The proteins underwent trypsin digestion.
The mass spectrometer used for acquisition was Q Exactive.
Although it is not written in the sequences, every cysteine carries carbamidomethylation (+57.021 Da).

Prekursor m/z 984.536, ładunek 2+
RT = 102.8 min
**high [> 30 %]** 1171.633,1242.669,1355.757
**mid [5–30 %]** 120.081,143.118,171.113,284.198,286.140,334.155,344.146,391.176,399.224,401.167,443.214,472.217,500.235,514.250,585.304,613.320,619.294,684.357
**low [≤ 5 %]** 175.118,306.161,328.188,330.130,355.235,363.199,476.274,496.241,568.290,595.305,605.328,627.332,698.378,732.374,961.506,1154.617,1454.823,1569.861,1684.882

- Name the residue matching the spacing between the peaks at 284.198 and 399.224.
  Subtraction gives 115.026, which matches the residue mass of aspartate (D) (115.027).

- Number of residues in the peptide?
  Peptide length = 18 residues.

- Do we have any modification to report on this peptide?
  Negative.

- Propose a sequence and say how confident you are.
  AVIDDVLAPLNLEEITSR (confidence 0.99)

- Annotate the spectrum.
  143.118 = a2; 171.113 = b2; 175.118 = y1; 284.198 = b3; 328.188 = int VID; 330.130 = int DDV; 344.146 = int IDD; 363.199 = y3; 399.224 = b4; 443.214 = int VIDD; 496.241 = b5-H2O; 514.250 = b5; 595.305 = b6-H2O; 605.328 = y5; 613.320 = b6; 961.506 = y8; 1154.617 = y10-NH3; 1171.633 = y10; 1242.669 = y11; 1355.757 = y12; 1454.823 = y13; 1569.861 = y14; 1684.882 = y15